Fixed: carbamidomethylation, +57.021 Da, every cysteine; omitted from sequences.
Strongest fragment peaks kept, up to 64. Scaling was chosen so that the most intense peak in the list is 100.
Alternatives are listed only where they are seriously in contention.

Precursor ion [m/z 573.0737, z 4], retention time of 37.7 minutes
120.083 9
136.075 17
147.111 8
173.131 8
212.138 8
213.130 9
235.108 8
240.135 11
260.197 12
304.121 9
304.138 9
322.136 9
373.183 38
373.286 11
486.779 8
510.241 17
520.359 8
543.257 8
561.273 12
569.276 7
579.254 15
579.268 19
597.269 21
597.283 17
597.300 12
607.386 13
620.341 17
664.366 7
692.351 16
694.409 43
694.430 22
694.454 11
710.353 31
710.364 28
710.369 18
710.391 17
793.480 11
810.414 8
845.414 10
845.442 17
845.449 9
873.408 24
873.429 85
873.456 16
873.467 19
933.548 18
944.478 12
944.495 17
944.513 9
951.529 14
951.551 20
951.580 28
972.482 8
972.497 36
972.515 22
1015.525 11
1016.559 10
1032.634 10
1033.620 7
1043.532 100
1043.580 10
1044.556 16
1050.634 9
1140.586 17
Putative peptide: RTDHSLYVAPVVGTVSSFLLK
Reliability: high, 99%
Close rivals: nothing close
Modified residues: none
Formula: C105H169N27O30
Calculated monoisotopic mass: 2288.2529 Da
Explained intensity: 53%
Bond coverage: 18 of 20
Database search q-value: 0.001
Residues the ladder does not order: R1-T2, G13-T14
Identified fragments:
120.083 9 imm(F)
136.075 17 imm(Y)
147.111 8 y1
173.131 8 ?
212.138 8 ?
213.130 9 ?
235.108 8 int. SF
240.135 11 ?
260.197 12 y2
304.121 9 ?
304.138 9 ?
322.136 9 ?
373.183 38 b3
373.286 11 y3
486.779 8 ?
510.241 17 b4
520.359 8 y4
543.257 8 ?
561.273 12 ?
569.276 7 a5
579.254 15 ?
579.268 19 b5-H2O
597.269 21 b5
597.283 17 ?
597.300 12 ?
607.386 13 y5
620.341 17 ?
664.366 7 ?
692.351 16 b6-H2O
694.409 43 y6
694.430 22 ?
694.454 11 ?
710.353 31 b6
710.364 28 ?
710.369 18 ?
710.391 17 ?
793.480 11 y7
810.414 8 ?
845.414 10 ?
845.442 17 ?
845.449 9 ?
873.408 24 ?
873.429 85 b7
873.456 16 ?
873.467 19 ?
933.548 18 y9-H2O
944.478 12 ?
944.495 17 a8
944.513 9 ?
951.529 14 ?
951.551 20 y9
951.580 28 ?
972.482 8 b8
972.497 36 ?
972.515 22 ?
1015.525 11 b19^2
1016.559 10 y19^2
1032.634 10 ?
1033.620 7 ?
1043.532 100 b9
1043.580 10 ?
1044.556 16 ?
1050.634 9 y10
1140.586 17 b10

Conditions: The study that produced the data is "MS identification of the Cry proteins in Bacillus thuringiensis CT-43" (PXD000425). Sample origin: Bacillus thuringiensis. Conditions of this sample: strain: CT-43. The proteins had been digested by trypsin.